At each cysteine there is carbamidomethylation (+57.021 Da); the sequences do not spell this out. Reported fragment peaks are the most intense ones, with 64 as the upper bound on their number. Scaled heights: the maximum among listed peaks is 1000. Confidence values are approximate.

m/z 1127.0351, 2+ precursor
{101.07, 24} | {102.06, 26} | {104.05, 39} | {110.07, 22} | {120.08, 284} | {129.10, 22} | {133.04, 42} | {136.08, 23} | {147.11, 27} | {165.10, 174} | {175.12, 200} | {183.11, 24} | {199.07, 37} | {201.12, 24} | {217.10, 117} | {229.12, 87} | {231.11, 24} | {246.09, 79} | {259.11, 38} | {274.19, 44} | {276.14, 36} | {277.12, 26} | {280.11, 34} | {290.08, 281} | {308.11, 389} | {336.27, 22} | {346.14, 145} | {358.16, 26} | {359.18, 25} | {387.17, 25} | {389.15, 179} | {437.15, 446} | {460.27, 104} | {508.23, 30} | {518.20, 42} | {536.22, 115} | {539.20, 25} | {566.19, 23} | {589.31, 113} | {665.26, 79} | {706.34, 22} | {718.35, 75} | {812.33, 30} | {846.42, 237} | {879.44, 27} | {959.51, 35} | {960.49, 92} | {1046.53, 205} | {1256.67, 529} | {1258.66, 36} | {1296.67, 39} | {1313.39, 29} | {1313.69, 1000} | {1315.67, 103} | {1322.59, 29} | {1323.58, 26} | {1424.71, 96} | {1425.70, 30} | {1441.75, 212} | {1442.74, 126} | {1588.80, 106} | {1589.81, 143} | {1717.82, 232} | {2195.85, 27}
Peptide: FCEVEFQGPLSIQEEWVR
P(correct): 99%
Molecular formula: C102H149N25O31S
Mass error: -0.7 ppm
Protein match: Protein Wiz (WIZ, O95785)
Order not shown by the fragments: F1-C2, P9-L10, S11-I12
Peak annotations:
- Q immonium, 101.07
- E immonium, 102.06
- F immonium, 120.08
- C(cam) immonium, 133.04
- y1, 175.12
- LS-H2O internal, 183.11
- LS internal, 201.12
- EV internal, 229.12
- EF-H2O internal, 259.11
- y2, 274.19
- FQ internal, 276.14
- EF internal, 277.12
- a2, 280.11
- CE internal, 290.08
- b2, 308.11
- EVE internal, 358.16
- CEV internal, 389.15
- b3, 437.15
- y3, 460.27
- CEVE internal, 518.20
- b4, 536.22
- y4, 589.31
- b5, 665.26
- y5, 718.35
- b6, 812.33
- y6, 846.42
- y8, 1046.53
- y10, 1256.67
- y11-NH3, 1296.67
- y11, 1313.69
- y12-NH3, 1424.71
- y12, 1441.75

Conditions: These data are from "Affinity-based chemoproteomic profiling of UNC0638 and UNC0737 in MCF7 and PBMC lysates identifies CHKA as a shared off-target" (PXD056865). The origin of the sample is Homo sapiens. Sample conditions: strain: MCF7; material: whole cell lysate; extract: affinity pull-down on immobilised UNC0965 (biotinylated UNC0638). Digestion was done with trypsin. The mass spectrometer was Q Exactive. Multiply charged fragments may be listed at their singly charged m/z, since the data were charge-deconvoluted.